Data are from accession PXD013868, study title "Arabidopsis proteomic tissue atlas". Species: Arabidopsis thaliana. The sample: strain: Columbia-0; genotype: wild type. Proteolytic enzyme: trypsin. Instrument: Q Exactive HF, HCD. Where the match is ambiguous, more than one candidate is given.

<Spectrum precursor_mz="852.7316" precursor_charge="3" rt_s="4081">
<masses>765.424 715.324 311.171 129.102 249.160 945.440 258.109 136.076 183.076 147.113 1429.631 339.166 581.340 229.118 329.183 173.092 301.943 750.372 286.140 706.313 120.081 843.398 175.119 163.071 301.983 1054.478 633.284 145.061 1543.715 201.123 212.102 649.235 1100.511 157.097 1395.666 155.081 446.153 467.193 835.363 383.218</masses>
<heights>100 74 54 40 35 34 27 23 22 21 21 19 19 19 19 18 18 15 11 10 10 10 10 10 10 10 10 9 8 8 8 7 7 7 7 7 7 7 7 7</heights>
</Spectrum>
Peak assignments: {"147.113": "y1+ +K", "581.340": "y5+", "765.424": "y7+ +PS", "383.218": "y7++", "1395.666": "y13+", "1100.511": "y21++", "258.109": "b3+ +EAG", "129.102": "y1-H2O+", "183.076": "b2-H2O+", "339.166": "b4-H2O+", "173.092": "a2+", "286.140": "DAV internal"}
Potential peptides: {"EAGVSDGDAVIM(+15.99)SDADEIPSPHTVK": "90%"}
Chemical formula: C106H170N28O43S | Theoretical neutral mass: 2555.1697 Da | Explained intensity: 39% | Bonds covered: 6 of 24 | Precursor neutral mass: 2555.173 Da